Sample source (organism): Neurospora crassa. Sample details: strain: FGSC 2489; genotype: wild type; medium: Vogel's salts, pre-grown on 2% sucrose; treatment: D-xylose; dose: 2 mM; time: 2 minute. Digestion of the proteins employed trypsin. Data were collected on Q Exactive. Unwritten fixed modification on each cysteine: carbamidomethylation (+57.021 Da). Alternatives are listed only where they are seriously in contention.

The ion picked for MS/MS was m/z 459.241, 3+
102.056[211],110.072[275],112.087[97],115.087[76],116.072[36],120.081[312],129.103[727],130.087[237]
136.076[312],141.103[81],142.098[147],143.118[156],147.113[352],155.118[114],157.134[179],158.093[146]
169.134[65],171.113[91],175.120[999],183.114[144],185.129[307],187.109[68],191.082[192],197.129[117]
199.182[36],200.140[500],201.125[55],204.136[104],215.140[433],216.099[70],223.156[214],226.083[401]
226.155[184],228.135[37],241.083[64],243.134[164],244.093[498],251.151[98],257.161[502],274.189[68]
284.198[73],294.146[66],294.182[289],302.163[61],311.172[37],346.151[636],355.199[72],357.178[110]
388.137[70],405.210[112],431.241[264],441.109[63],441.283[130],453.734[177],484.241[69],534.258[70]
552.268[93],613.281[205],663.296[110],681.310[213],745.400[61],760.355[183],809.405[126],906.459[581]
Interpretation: LENIPKEEEFK
Confidence: 0.99
Not ruled out: none in contention
Molecular formula: C62H98N14O21
Theoretical neutral mass: 1374.7031 Da
Share of listed intensity explained: 39%
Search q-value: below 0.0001
Protein: PWWP domain-containing protein (crf4-3, Q7SH45)
Species: Neurospora crassa
Peak labels:
102.056[211] (imm E),110.072[275] (none),112.087[97] (none),115.087[76] (none),116.072[36] (none),120.081[312] (imm F),129.103[727] (y1-H2O),130.087[237] (y1-NH3)
136.076[312] (none),141.103[81] (none),142.098[147] (none),143.118[156] (none),147.113[352] (y1),155.118[114] (none),157.134[179] (none),158.093[146] (none)
169.134[65] (none),171.113[91] (none),175.120[999] (none),183.114[144] (none),185.129[307] (none),187.109[68] (none),191.082[192] (none),197.129[117] (none)
199.182[36] (none),200.140[500] (none),201.125[55] (none),204.136[104] (none),215.140[433] (a2),216.099[70] (none),223.156[214] (none),226.083[401] (none)
226.155[184] (none),228.135[37] (none),241.083[64] (none),243.134[164] (b2),244.093[498] (none),251.151[98] (none),257.161[502] (none),274.189[68] (none)
284.198[73] (none),294.146[66] (none),294.182[289] (y2),302.163[61] (none),311.172[37] (none),346.151[636] (none),355.199[72] (int(PKE)),357.178[110] (b3)
388.137[70] (int(EEE)),405.210[112] (y6^2+),431.241[264] (none),441.109[63] (none),441.283[130] (none),453.734[177] (y7^2+),484.241[69] (int(PKEE)),534.258[70] (y4-H2O)
552.268[93] (y4),613.281[205] (int(PKEEE)),663.296[110] (y5-H2O),681.310[213] (y5),745.400[61] (none),760.355[183] (int(PKEEEF)),809.405[126] (y6),906.459[581] (y7)